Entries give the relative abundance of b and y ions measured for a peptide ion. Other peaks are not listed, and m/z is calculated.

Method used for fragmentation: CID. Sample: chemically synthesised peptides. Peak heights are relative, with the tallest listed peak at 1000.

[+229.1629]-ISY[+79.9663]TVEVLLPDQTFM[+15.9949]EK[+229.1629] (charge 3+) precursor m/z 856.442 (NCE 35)
(1240.608,1000) [y(8)] (620.808,960) [y(8)++] (1327.711,670) [b(9)] (677.350,450) [y(9)++] (376.276,390) [y(1)] (1214.627,310) [b(8)] (799.422,300) [y(4)] (1002.475,270) [b(6)]
(1101.543,250) [b(7)] (847.947,170) [y(12)++] (900.470,170) [y(5)] (783.426,160) [y(11)++] (652.354,150) [y(3)] (733.892,150) [y(10)++] (774.364,140) [b(4)] (505.318,110) [y(2)]
(873.432,110) [b(5)] (1353.692,100) [y(9)] (343.254,80) [b(1)] (673.316,70) [b(3)] (1028.528,70) [y(6)] (514.768,60) [y(6)++] (1113.036,60) [y(16)++] (897.481,50) [y(13)++]
(1143.555,50) [y(7)] (430.286,40) [b(2)] (572.281,40) [y(7)++] (948.005,40) [y(14)++] (400.215,30) [y(4)++] (1069.520,30) [y(15)++] (326.681,20) [y(3)++] (1539.791,20) [b(11)]
(1466.776,10) [y(10)]

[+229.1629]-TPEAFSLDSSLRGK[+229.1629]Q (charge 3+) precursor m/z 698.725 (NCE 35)
(882.478,1000) [y(14)++] (502.806,680) [y(7)++] (1090.562,280) [b(8)] (769.430,230) [y(12)++] (331.218,130) [b(1)] (557.313,90) [b(3)] (628.350,90) [b(4)] (1004.605,90) [y(7)]
(660.378,70) [y(10)++] (717.457,70) [y(4)] (775.419,70) [b(5)] (862.451,60) [b(6)] (733.912,50) [y(11)++] (830.541,50) [y(5)] (560.320,40) [y(8)++] (1119.632,40) [y(8)]
(833.952,30) [y(13)++] (917.573,30) [y(6)] (359.232,20) [y(4)++] (459.290,20) [y(6)++] (616.862,20) [y(9)++] (975.535,20) [b(7)] (1319.748,20) [y(10)] (415.774,10) [y(5)++]
(561.356,10) [y(3)] (1232.716,10) [y(9)] (1264.626,10) [b(10)] (1466.816,10) [y(11)]

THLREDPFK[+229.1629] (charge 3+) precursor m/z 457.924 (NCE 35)
(376.688,1000) [b(6)++] (620.397,500) [y(3)] (567.329,390) [y(7)++] (239.114,80) [b(2)] (310.702,70) [y(3)++] (368.216,50) [y(4)++] (425.214,50) [b(7)++] (510.787,40) [y(6)++]
(523.344,40) [y(2)] (752.369,40) [b(6)] (498.749,30) [b(8)++] (352.198,10) [b(3)] (637.342,10) [b(5)]

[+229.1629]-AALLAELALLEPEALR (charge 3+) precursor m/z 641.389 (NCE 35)
(585.336,1000) [y(5)] (714.378,909) [y(6)] (669.450,582) [b(5)] (827.462,418) [y(7)] (598.413,109) [b(4)] (940.546,109) [y(8)] (982.613,91) [b(8)] (798.492,73) [b(6)]
(627.359,55) [y(11)++] (470.777,36) [y(8)++] (506.295,36) [y(9)++] (562.837,36) [y(10)++] (911.576,36) [b(7)] (1011.583,36) [y(9)] (1095.698,36) [b(9)] (288.203,18) [y(2)]
(485.328,18) [b(3)] (488.283,18) [y(4)] (1337.824,18) [b(11)]

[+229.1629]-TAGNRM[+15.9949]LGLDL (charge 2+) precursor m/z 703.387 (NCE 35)
(637.840,1000) [b(10)++] (580.326,80) [b(9)++] (1075.556,30) [y(10)] (331.218,20) [b(1)] (402.255,20) [b(2)] (438.732,20) [b(6)++] (495.274,20) [b(7)++] (523.784,20) [b(8)++]
(573.319,20) [b(4)] (729.421,20) [b(5)] (1004.519,20) [y(9)] (365.214,10) [b(5)++]

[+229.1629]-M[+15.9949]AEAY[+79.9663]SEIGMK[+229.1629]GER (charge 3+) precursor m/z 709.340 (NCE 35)
(976.451,1000) [b(13)++] (875.408,980) [y(13)++] (775.368,660) [y(11)++] (453.755,510) [y(6)++] (1107.427,490) [b(7)] (906.503,410) [y(6)] (883.419,350) [b(11)++] (891.352,270) [b(5)]
(425.244,230) [y(5)++] (577.285,230) [b(3)] (739.849,190) [y(10)++] (911.930,190) [b(12)++] (361.183,180) [y(3)] (1220.511,180) [b(8)] (359.724,160) [y(4)++] (648.322,160) [b(4)]
(618.334,120) [y(9)++] (718.441,110) [y(4)] (574.818,100) [y(8)++] (448.243,90) [b(2)] (839.889,90) [y(12)++] (1019.587,90) [y(7)] (978.384,80) [b(6)] (849.481,70) [y(5)]
(304.162,60) [y(2)] (1277.532,60) [b(9)] (1235.661,40) [y(9)] (1408.573,30) [b(10)] (1148.630,20) [y(8)]

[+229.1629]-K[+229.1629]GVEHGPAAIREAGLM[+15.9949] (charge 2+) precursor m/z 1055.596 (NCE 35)
(973.073,1000) [b(15)++] (872.561,636) [b(4)] (916.531,364) [b(14)++] (1009.620,364) [b(5)] (587.428,273) [b(1)] (852.501,273) [b(12)++] (1238.631,273) [y(12)] (743.518,182) [b(3)]
(762.385,182) [y(15)++] (787.980,182) [b(11)++] (888.020,182) [b(13)++] (876.461,91) [y(8)] (947.498,91) [y(9)] (1101.572,91) [y(11)] (1305.768,91) [b(9)] (1523.763,91) [y(15)]

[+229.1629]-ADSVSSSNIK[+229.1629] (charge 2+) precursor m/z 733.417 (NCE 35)
(1050.599,1000) [y(8)] (416.234,750) [b(2)] (376.276,630) [y(1)] (864.499,570) [y(6)] (503.266,420) [b(3)] (1090.558,410) [b(9)] (602.335,350) [b(4)] (689.367,310) [b(5)]
(977.474,300) [b(8)] (777.467,260) [y(5)] (963.567,250) [y(7)] (1165.626,250) [y(9)] (690.435,220) [y(4)] (489.360,190) [y(2)] (603.403,160) [y(3)] (863.431,150) [b(7)]
(301.207,140) [b(1)] (776.399,110) [b(6)] (525.803,20) [y(8)++] (583.317,20) [y(9)++]

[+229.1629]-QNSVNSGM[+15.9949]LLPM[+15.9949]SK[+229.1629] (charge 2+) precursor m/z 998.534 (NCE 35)
(1289.672,1000) [b(10)] (376.276,500) [y(1)] (1620.792,333) [b(13)] (658.372,167) [b(4)] (772.415,167) [b(5)] (1176.588,167) [b(9)] (463.308,83) [y(2)] (559.304,83) [b(3)]
(1063.504,83) [b(8)] (1338.696,83) [y(10)] (1638.839,83) [y(13)]